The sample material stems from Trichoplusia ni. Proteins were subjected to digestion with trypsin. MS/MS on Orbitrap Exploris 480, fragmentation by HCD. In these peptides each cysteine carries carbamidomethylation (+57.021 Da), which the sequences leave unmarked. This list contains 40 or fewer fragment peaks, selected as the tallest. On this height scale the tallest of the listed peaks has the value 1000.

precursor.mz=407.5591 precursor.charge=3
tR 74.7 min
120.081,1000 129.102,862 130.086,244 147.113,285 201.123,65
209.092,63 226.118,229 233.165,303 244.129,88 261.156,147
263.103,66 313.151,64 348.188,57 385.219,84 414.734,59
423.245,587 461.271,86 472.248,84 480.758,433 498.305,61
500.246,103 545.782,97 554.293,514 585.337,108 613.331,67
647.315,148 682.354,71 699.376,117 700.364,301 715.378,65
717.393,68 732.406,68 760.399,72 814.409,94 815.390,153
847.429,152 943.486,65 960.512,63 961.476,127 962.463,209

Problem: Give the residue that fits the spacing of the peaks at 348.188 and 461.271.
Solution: The peaks are 113.083 apart, matching leucine or isoleucine (L/I) with residue mass 113.084.

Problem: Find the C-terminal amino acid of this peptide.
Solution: Lysine, i.e. K.

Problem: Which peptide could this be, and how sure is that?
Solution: LFDLRDLSNK
Confidence: 0.99

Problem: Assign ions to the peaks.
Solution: [(120.08, "imm(F)"), (129.10, "y1-H2O+"), (130.09, "y1-NH3+"), (147.11, "y1+"), (201.12, "LS internal"), (233.17, "a2+"), (244.13, "y2-NH3+"), (263.10, "FD internal"), (348.19, "y3+"), (385.22, "DLR internal"), (414.73, "y7-NH3++"), (423.25, "y7++"), (461.27, "y4+"), (472.25, "b8-NH3++"), (480.76, "b8++"), (498.31, "LRDL internal"), (500.25, "DLRD internal"), (545.78, "y9-NH3++"), (554.29, "y9++"), (715.38, "y6-NH3+"), (732.41, "y6+"), (760.40, "b6+"), (943.49, "b8-NH3+"), (960.51, "b8+")]